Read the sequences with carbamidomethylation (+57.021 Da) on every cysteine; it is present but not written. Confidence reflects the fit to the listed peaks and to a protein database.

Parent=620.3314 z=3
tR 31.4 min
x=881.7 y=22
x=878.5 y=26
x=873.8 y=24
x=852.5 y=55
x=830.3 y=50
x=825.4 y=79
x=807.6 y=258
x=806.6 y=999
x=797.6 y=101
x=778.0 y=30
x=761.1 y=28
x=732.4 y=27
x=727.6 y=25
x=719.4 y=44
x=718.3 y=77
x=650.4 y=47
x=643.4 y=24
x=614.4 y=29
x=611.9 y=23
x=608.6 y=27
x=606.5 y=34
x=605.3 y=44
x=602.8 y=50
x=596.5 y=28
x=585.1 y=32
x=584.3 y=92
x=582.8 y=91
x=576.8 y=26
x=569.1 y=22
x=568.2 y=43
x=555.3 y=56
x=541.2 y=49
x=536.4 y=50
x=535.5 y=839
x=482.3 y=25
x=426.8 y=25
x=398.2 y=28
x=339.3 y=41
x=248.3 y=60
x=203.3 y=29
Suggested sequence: LK(+6.02)GTEDEVEK(+6.02)YSESVK(+6.02)
Match confidence: confident, 99%
Could also be: none close
Modified residues: a heavy SILAC label on K2, a heavy SILAC label on K10 and a heavy SILAC label on K16; Elemental formula: C61[13C]18H129N19O31; Error: +1.0 ppm; Explained intensity: 68%; Bonds covered: 10 of 15; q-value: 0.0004; Source protein: Tropomyosin beta chain (Tpm2, P58774); Position in protein: 50-65; Species: Mus musculus; Residues whose order the peaks leave open: E7-V8, K10-Y11, S12-E13, S14-K16
Peak annotations: 248.3 -> b2, 339.3 -> y3, 535.5 -> b5, 536.4 -> b5 iso1, 555.3 -> y5, 582.8 -> y15(3+), 605.3 -> y10(2+), 650.4 -> b6, 727.6 -> y12(2+), 761.1 -> b13(2+), 778.0 -> y13(2+), 797.6 -> y14-H2O(2+), 806.6 -> y14(2+), 852.5 -> y7, 878.5 -> b8

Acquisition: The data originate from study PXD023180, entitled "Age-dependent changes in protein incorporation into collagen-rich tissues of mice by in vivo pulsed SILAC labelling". Sample from Mus musculus. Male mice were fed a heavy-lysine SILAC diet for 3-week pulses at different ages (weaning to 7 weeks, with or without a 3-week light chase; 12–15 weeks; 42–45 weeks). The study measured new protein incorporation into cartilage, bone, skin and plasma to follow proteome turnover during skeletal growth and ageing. The sample: treatment: pulsed SILAC heavy lysine diet. Proteins were digested with trypsin. Fragmentation | CID. Fragment masses are of low resolution, good to about 0.5 m/z.